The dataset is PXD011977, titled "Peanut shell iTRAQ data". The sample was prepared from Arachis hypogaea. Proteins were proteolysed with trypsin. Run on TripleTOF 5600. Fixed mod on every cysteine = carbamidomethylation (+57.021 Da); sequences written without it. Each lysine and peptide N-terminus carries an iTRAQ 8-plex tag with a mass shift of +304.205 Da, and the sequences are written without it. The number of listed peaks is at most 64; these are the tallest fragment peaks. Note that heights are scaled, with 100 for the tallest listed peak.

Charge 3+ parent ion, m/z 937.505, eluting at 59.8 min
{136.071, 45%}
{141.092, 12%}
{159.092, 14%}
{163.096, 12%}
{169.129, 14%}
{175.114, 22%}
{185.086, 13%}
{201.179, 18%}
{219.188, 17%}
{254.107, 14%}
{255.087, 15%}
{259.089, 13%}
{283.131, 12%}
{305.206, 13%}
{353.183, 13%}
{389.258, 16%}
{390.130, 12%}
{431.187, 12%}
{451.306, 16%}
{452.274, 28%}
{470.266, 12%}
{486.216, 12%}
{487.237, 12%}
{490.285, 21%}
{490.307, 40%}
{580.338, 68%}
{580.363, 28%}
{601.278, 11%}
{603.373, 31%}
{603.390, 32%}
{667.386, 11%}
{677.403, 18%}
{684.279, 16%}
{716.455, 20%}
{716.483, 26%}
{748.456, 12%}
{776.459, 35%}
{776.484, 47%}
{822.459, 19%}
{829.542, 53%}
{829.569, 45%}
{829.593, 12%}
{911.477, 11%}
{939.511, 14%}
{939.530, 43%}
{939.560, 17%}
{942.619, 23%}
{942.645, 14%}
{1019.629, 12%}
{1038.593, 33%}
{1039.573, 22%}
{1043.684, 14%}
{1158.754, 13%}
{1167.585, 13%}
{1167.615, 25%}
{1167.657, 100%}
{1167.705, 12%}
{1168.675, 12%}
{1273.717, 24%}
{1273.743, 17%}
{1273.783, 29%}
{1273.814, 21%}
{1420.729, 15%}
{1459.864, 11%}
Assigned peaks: 389.258 -> y3 +TLR, 490.307 -> y4 +T, 603.390 -> y5 +L, 716.455 -> y6 +I, 829.542 -> y7 +L, 942.645 -> y8 +I, 1043.684 -> y9 +T, 1273.743 -> y11 +DD, 1459.864 -> y13 +SV, 822.459 -> y15(2+) +PS, 452.274 -> b1 +F, 580.338 -> b2 +Q, 677.403 -> b3 +P, 776.459 -> b4 +V, 939.530 -> b5 +Y, 1038.593 -> b6 +V, 1167.615 -> b7 +E, 1420.729 -> b10-H2O
Peptide call: FQPVYVEPSSVDDTILILTTLR, probability 99%
Intensity explained: 36% | Source protein: Jacalin-type lectin domain-containing protein (Ahy_B04g073188, A0A444ZPU9) | Position in protein: 365-386 | Organism: Arachis hypogaea | Order not fixed by the main ion series: P8-S9, S10-V11, T20-R22